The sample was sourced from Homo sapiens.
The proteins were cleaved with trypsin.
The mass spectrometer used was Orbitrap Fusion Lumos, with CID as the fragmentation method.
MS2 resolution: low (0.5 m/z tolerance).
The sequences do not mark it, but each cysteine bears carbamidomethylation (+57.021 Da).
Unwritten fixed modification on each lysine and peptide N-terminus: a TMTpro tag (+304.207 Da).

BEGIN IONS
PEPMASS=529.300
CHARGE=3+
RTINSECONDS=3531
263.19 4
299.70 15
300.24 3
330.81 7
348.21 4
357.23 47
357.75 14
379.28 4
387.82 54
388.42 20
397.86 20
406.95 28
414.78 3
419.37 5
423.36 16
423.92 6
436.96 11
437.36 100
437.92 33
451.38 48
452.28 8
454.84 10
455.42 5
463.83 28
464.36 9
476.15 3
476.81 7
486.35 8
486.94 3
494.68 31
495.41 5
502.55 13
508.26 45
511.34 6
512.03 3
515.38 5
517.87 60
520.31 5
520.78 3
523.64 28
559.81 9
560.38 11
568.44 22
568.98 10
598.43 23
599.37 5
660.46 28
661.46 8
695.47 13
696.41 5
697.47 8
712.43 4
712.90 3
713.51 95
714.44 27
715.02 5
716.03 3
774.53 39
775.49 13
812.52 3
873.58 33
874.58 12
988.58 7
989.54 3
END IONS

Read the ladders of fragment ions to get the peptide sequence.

Neutral precursor mass: 1584.878 Da, from m/z 529.300 at charge 3+.

y ladder as read from the C-terminus, with water plus a proton (19.018) as the base:
y1 451.38: +432.36 = K(+304.21)
y2 598.43: +147.05 = possibly F, or M(+15.99)
y3 713.51: +115.08 = D
y4 812.52: +99.01 = V
Delta mass, final y ion to intact peptide (MH+): 773.37 = a gap, left open

b series (read from the N-terminus; start 1.007, a proton):
b1 419.37: +418.36 = N with the terminal +304.21
b3 660.46: +241.09 = tentatively L/I + Q, order unknown
b4 774.53: +114.07 = N
b5 873.58: +99.05 = V
b6 988.58: +115.00 = D
Delta (MH+ - H2O - last b): 579.29 = tentatively F + K(+304.21), or K(+304.21) + M(+15.99), order unknown

These singly charged ions give only part of the sequence: N[241.09 Da]NVD[147.05 Da]K.

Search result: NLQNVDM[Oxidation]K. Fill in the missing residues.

The gap of 241.09 is LQ, calculated 241.143.
The gap of 147.05 is M[Oxidation], calculated 147.035.
Its calculated mass is 1584.879 Da, and the precursor gives 1584.878.

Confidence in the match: 0.99
Assigned peaks: y2++ at 299.70; y3++ at 357.23; b4++ at 387.82; y4-H2O++ at 397.86; y4++ at 406.95; b1 at 419.37; b5++ at 437.36; y1 at 451.38; y1 M+1 at 452.28; y5-H2O++ at 454.84; y5++ at 463.83; b6++ at 494.68; b2-NH3 at 515.38; parent-H2O+++ at 523.64; b7++ at 568.44; y2 at 598.43; y2 M+1 at 599.37; b3 at 660.46; b3 M+1 at 661.46; y3-H2O at 695.47; y3 at 713.51; y3 M+1 at 714.44; b4 at 774.53; b4 M+1 at 775.49; y4 at 812.52; b5 at 873.58; b5 M+1 at 874.58; b6 at 988.58; b6 M+1 at 989.54